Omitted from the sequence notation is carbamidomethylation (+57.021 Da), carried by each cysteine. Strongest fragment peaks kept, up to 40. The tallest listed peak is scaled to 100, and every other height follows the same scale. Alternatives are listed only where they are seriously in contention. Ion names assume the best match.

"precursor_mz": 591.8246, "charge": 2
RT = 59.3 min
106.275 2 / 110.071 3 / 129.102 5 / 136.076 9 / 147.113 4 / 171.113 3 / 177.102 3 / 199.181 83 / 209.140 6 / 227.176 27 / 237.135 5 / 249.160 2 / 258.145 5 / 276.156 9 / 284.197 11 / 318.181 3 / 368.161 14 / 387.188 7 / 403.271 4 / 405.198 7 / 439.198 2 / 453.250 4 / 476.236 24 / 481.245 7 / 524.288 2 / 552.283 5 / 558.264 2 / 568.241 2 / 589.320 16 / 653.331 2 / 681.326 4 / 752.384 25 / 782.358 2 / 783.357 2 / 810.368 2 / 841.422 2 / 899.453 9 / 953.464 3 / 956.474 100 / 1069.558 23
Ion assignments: 147.11 is y_1, 276.16 is y_2, 405.20 is y_3, 476.24 is y_4, 589.32 is y_5, 752.38 is y_6, 899.45 is y_7, 956.47 is y_8, 1069.56 is y_9, 227.18 is b_2, 284.20 is b_3, 129.10 is y_1-H2O, 258.15 is y_2-H2O, 387.19 is y_3-H2O, 199.18 is a_2, 171.11 is int(LG), 318.18 is int(LGF), 368.16 is int(GFY), 481.25 is int(LGFY), 136.08 is imm Y
Possible identities:
1) ILGFYIAEEK: confident, 99%
Mods: none; Precursor mass error: +1.2 ppm; Matched intensity: 86%; Cleavages seen: 9 of 9; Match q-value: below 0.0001; From protein: Bacteriophage Mx8 p63 C-terminal domain-containing protein (SMUL_1796, A0AA86ALX3); Organism: Sulfurospirillum multivorans; Residues the ladder does not order: none

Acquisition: Species in the dataset: Sulfurospirillum multivorans and Sulfurospirillum cavolei NBRC 109482. Sample conditions: material: cells; extract: crude extract, short SDS gel cleanup. The enzyme used for digestion was trypsin. Spectra were recorded on Orbitrap Fusion using HCD fragmentation.